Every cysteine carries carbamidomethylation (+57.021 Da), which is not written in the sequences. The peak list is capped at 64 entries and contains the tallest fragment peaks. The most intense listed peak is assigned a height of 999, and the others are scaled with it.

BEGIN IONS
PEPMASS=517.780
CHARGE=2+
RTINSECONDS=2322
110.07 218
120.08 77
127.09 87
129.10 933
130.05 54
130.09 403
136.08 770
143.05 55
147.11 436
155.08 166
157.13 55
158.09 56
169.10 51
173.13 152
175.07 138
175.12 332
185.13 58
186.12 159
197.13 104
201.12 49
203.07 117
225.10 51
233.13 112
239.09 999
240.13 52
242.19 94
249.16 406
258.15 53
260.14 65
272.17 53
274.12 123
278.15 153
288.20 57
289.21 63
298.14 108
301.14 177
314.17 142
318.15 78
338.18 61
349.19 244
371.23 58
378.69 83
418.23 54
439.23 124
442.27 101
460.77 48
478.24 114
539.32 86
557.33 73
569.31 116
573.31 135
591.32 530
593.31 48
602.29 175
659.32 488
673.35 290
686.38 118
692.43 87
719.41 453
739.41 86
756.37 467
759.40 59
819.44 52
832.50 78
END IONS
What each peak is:
m/z 147.11: y_1 +K
m/z 278.15: y_2 +M
m/z 349.19: y_3 +A
m/z 478.24: y_4 +E
m/z 591.32: y_5 +L
m/z 719.41: y_6 +K
m/z 832.50: y_7 +L
m/z 203.07: b_2 +DS
m/z 557.33: b_5 +LKL
m/z 686.38: b_6 +E
m/z 129.10: y_1-H2O
m/z 130.09: y_1-NH3
m/z 260.14: y_2-H2O
m/z 573.31: y_5-H2O
m/z 298.14: b_3-H2O
m/z 539.32: b_5-H2O
m/z 739.41: b_7-H2O
m/z 175.07: a_2
m/z 314.17: internal LEA
m/z 371.23: internal KLE
m/z 442.27: internal KLEA
Peptide call: DSLKLEAMK (99%)
Matched intensity: 40% | Protein: AP-3 complex subunit beta-2 (AP3B2, Q13367) | Position in protein: 51-59 | Organism: Homo sapiens | Stretches of unproven order: D1-S2

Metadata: Sample from Homo sapiens. The peptides result from digestion with trypsin. The experiment used HCD for fragmentation.